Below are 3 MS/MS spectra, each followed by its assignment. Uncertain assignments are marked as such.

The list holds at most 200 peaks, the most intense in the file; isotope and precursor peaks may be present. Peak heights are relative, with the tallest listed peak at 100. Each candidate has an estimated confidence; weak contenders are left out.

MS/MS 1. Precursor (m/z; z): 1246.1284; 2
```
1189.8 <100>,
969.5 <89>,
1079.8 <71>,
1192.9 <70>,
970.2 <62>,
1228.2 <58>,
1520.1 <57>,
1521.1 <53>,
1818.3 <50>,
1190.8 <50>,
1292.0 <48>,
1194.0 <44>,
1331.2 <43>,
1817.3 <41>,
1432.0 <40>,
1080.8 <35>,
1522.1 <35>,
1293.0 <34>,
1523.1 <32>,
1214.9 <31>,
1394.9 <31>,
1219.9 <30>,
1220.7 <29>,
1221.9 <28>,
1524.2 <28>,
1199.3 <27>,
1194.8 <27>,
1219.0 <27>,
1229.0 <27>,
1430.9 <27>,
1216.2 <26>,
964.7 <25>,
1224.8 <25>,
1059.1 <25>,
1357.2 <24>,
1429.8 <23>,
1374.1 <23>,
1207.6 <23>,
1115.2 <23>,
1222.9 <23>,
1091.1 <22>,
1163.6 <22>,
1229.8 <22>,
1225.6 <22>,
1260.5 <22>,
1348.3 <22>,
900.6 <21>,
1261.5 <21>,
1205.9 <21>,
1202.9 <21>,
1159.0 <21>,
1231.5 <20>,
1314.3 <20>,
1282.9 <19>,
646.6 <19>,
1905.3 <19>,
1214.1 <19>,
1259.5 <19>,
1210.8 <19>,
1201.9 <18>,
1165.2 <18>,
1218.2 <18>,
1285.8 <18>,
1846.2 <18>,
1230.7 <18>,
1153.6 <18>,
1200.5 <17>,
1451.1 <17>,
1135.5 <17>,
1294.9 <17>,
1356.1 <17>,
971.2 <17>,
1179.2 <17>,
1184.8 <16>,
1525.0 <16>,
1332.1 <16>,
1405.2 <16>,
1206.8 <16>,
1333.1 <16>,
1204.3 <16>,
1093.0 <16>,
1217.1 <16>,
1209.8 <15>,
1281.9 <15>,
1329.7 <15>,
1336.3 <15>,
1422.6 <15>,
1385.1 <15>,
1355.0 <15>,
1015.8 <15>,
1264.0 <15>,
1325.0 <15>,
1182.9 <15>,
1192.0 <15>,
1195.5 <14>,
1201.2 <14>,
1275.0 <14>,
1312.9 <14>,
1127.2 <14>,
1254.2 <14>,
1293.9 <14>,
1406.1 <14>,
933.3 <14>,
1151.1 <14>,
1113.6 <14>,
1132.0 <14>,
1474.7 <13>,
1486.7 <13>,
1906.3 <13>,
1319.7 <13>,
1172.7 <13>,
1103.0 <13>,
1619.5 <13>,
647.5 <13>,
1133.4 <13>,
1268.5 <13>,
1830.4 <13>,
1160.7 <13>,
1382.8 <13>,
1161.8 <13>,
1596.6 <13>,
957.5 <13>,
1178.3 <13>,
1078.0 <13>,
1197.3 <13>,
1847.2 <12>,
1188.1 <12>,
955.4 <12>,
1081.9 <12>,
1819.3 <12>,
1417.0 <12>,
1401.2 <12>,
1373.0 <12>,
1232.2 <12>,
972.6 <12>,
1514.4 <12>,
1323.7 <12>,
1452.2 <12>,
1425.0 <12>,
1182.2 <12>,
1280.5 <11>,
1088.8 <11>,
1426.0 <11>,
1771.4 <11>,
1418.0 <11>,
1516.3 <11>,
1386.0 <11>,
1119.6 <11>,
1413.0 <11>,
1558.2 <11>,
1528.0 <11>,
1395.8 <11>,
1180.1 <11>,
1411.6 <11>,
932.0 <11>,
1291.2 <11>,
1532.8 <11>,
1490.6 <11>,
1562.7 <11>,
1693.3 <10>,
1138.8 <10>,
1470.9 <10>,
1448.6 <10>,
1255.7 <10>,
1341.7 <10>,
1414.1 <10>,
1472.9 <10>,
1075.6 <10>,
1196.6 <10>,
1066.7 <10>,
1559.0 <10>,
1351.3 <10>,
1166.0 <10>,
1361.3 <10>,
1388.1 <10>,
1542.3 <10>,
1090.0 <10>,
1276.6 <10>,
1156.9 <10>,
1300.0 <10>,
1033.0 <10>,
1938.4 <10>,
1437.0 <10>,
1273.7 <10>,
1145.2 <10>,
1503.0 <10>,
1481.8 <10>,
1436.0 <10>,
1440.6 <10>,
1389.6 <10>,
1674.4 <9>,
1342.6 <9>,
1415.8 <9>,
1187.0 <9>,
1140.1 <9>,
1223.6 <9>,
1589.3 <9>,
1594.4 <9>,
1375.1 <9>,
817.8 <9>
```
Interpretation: VSTSVNSPTVDIVIDM[Oxidation]GNPFLNR
Confidence in the match: 0.90
Formula: C107H175N29O37S
Interpreted peaks:
- y5, 646.6
- y7, 817.8
- y8, 964.7
- y9, 1079.8
- y9 iso1, 1080.8
- b12-H2O, 1182.9
- y10, 1192.9
- y10 iso1, 1194.0
- b13-H2O, 1281.9
- y11, 1292.0
- y11 iso1, 1293.0
- b13, 1300.0
- y12, 1405.2
- y12 iso1, 1406.1
- b14, 1413.0
- b14 iso1, 1414.1
- y13, 1520.1
- y13 iso1, 1521.1
- b15, 1528.0
- y16, 1817.3
- b18, 1846.2
- b18 iso1, 1847.2

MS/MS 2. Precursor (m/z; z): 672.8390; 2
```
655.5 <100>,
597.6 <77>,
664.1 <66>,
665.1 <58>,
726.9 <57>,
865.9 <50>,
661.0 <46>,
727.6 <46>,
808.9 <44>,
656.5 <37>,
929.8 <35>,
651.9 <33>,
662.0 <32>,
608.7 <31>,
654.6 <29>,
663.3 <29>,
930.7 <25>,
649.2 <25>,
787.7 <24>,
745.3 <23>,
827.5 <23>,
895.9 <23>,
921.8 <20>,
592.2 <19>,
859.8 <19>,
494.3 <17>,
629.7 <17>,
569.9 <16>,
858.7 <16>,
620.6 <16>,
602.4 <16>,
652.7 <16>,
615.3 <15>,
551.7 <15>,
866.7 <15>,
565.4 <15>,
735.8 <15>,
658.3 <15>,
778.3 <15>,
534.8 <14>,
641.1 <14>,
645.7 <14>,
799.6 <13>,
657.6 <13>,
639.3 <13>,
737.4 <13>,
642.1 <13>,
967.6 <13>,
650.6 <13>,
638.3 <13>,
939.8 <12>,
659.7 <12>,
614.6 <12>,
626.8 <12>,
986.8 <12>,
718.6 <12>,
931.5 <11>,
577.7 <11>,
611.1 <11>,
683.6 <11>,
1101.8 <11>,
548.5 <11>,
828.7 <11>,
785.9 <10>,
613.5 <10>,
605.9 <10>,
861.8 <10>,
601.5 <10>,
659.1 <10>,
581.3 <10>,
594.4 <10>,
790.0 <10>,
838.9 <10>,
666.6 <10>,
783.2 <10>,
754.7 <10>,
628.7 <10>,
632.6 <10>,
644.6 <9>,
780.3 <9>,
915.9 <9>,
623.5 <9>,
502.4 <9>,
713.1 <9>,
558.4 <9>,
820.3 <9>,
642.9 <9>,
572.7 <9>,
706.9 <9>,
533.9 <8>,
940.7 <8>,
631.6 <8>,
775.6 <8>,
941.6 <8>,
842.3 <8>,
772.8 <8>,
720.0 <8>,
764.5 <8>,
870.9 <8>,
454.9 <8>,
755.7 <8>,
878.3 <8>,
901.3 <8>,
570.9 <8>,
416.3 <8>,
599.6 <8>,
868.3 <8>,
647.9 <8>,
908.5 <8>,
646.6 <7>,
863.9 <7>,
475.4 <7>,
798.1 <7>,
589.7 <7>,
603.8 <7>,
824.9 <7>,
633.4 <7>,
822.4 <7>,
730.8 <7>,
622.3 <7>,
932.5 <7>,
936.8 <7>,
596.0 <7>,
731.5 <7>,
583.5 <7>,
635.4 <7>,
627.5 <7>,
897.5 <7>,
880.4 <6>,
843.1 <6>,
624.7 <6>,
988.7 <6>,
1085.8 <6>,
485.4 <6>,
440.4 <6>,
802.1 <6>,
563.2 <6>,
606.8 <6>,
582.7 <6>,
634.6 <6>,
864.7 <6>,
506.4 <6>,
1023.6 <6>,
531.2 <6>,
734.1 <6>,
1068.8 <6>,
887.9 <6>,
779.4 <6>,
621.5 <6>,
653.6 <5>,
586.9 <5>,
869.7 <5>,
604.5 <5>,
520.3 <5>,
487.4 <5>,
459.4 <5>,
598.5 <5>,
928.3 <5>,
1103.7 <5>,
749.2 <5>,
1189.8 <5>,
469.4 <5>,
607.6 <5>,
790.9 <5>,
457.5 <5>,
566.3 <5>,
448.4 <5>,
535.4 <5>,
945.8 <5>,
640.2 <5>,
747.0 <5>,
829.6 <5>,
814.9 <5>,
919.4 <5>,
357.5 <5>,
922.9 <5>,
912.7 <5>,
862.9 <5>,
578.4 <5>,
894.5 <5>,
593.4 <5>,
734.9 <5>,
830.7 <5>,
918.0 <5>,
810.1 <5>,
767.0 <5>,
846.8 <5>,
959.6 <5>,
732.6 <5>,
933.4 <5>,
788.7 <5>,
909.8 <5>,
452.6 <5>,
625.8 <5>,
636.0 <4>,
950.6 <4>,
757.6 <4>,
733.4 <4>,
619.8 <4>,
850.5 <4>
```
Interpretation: [Acetyl]-TSGAGAAGHSLAFR
Confidence in the match: 0.45
Interpreted peaks:
- b5, 416.3
- y4, 506.4
- b8, 615.3
- precursor-H2O++, 664.1
- y9, 929.8
- y9 iso1, 930.7
- b12, 1023.6

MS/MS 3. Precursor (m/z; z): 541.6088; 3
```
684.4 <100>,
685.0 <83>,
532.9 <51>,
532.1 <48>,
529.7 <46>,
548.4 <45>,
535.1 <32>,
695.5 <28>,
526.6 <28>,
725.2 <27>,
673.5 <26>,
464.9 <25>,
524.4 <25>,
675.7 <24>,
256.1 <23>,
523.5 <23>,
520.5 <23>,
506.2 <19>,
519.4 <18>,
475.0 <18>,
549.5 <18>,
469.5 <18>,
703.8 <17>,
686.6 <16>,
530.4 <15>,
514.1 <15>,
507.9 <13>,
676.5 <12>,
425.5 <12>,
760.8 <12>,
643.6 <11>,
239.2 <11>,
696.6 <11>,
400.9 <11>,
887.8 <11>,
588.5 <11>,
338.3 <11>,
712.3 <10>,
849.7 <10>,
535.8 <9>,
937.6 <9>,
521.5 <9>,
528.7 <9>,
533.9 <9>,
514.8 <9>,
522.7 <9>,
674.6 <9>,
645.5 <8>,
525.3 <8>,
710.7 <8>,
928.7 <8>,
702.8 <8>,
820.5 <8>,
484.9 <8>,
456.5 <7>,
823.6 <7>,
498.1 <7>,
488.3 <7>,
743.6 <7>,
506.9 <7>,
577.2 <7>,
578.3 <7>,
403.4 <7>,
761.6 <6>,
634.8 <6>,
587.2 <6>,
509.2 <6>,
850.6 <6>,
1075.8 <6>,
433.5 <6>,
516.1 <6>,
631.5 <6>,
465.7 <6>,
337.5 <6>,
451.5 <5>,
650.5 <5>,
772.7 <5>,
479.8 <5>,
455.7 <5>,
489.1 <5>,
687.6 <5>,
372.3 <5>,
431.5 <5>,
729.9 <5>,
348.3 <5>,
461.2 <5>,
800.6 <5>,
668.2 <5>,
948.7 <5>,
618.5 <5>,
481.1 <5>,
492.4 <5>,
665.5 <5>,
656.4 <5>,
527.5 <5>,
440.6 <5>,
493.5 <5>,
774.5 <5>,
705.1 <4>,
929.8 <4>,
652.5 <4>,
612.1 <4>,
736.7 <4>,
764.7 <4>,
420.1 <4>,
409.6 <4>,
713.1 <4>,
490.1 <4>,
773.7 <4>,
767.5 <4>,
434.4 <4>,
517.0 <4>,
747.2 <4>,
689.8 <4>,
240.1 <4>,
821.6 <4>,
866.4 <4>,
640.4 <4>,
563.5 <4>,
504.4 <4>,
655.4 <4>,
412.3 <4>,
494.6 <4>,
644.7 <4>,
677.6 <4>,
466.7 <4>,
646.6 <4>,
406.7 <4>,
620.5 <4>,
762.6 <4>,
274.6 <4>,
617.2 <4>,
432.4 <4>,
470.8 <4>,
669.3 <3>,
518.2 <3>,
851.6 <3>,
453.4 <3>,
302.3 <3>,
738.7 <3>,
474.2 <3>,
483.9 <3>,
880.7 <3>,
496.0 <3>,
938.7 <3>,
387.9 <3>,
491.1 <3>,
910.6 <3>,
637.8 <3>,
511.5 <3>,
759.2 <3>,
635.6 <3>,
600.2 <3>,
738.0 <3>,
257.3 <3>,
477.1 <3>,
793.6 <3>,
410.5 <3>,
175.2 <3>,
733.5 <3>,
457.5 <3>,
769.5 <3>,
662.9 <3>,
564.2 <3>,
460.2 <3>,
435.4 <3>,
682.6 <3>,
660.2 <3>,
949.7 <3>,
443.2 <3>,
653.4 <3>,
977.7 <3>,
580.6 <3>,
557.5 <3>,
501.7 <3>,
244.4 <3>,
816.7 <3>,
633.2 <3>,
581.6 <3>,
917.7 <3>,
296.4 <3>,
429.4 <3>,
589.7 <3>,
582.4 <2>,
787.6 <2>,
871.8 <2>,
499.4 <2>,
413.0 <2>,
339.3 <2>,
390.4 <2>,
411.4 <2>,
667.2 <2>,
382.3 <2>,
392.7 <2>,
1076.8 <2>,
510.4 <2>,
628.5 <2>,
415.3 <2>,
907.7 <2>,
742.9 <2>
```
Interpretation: VRPGFEGGQM[Oxidation]PLYR
Confidence in the match: 0.99
Formula: C72H111N21O20S
Interpreted peaks:
- y1, 175.2
- b2-NH3, 239.2
- b2, 256.1
- y2, 338.3
- b8++, 400.9
- y3, 451.5
- b9++, 464.9
- y8++, 469.5
- precursor-H2O+++, 535.8
- y4, 548.4
- y4 iso1, 549.5
- b5, 557.5
- b12++, 643.6
- y12++, 684.4
- b6, 686.6
- b6 iso1, 687.6
- y5, 695.5
- y5 iso1, 696.6
- b13++, 725.2
- b7, 743.6
- y8, 937.6
- y8 iso1, 938.7

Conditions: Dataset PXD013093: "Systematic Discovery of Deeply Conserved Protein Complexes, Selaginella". The sample under study is from Selaginella moellendorffii. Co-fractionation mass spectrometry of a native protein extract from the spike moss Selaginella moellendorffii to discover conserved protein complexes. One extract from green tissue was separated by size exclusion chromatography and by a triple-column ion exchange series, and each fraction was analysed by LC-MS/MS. Enzyme used for proteolysis: trypsin. Spectra from Orbitrap Fusion Lumos. Fragment masses are of low resolution, good to about 0.5 m/z.